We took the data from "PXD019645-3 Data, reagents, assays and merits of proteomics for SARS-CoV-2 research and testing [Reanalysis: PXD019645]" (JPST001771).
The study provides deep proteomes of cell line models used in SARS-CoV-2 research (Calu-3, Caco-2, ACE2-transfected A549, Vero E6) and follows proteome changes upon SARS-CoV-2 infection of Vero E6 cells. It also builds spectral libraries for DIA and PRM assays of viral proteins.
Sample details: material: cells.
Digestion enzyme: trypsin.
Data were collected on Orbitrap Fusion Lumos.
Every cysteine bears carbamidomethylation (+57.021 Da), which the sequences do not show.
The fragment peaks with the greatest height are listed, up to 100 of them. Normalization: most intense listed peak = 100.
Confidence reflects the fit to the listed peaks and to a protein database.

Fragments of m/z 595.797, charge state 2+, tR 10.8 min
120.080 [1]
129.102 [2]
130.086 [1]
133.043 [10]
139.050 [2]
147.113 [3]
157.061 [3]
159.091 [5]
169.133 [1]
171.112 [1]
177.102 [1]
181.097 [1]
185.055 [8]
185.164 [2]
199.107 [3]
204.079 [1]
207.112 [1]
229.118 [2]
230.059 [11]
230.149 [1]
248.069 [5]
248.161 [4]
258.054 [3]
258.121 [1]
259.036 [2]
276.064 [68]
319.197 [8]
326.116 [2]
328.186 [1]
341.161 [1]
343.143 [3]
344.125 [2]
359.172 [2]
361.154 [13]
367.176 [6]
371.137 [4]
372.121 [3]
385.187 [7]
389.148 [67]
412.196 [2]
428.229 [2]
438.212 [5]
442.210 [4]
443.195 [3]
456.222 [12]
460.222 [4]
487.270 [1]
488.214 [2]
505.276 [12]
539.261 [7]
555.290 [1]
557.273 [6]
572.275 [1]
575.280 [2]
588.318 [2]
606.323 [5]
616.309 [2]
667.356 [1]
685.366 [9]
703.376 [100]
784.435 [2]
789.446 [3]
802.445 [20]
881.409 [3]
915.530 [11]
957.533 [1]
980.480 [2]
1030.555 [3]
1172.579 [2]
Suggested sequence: CDLVPTWATK
ID confidence: 99%
PTMs: only the fixed ones
Backbone bonds with an ion: 9 of 9
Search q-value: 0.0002
Residues whose order the peaks leave open: none
Peak annotations: 703.376 = y6, 276.064 = b2, 389.148 = b3, 802.445 = y7, 361.154 = a3, 456.222 = internal-PTWA, 505.276 = y4, 915.530 = y8, 133.043 = a1, 685.366 = y6-H2O, 319.197 = y3, 385.187 = internal-PTW, 557.273 = internal-PTWAT, 367.176 = internal-PTW-H2O, 606.323 = y5, 248.069 = a2, 159.091 = imm W, 460.222 = a4, 248.161 = y2, 371.137 = b3-H2O, 147.113 = y1, 1030.555 = y9, 258.054 = b2-H2O, 199.107 = internal-PT, 488.214 = b4, 588.318 = y5-H2O, 129.102 = y1-H2O, 784.435 = y7-H2O, 359.172 = internal-TWA, 229.118 = internal-DL, 230.149 = y2-H2O, 341.161 = internal-TWA-H2O, 181.097 = internal-PT-H2O, 130.086 = y1-NH3, 487.270 = y4-H2O, 258.121 = internal-WA, 328.186 = internal-DLV, 171.112 = internal-PT-CO